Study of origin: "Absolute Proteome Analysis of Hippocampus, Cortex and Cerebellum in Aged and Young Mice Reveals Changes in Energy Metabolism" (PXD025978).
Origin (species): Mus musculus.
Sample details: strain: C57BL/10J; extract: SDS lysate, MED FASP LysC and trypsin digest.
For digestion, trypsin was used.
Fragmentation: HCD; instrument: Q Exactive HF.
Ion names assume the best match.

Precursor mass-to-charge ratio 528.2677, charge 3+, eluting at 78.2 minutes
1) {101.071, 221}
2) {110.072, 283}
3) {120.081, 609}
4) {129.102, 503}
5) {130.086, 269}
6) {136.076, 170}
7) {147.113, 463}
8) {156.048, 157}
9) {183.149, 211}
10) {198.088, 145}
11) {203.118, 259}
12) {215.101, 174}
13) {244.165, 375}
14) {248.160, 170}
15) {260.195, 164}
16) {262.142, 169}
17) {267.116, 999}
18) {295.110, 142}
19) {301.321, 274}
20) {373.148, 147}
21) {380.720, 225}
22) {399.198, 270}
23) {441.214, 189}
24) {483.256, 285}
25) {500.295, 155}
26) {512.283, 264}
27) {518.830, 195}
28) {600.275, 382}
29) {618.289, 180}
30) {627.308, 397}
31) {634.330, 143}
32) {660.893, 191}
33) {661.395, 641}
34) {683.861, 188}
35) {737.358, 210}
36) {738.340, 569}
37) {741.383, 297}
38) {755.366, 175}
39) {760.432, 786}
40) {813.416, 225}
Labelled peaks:
- y1, 147.113
- y2, 262.142
- y3, 399.198
- y4, 512.283
- y5, 627.308
- y6, 755.366
- y8^2+, 483.256
- b5, 618.289
- y1-18, 129.102
- y1-17, 130.086
- y6-18, 737.358
- y6-17, 738.340
- b3-17, 373.148
- b5-18, 600.275
- a1, 101.071
- immonium H, 110.072
- immonium F, 120.081
Proposed peptide: QNFIDPLQN(deam)LHDK
Match confidence: 99%
Also possible: n/a
Modifications: deamidation on N9
Elemental formula: C70H107N19O23
Calculated mass: 1581.7787 Da
Error: +1.6 ppm
Backbone bonds with an ion: 7 of 12
Species: Mus musculus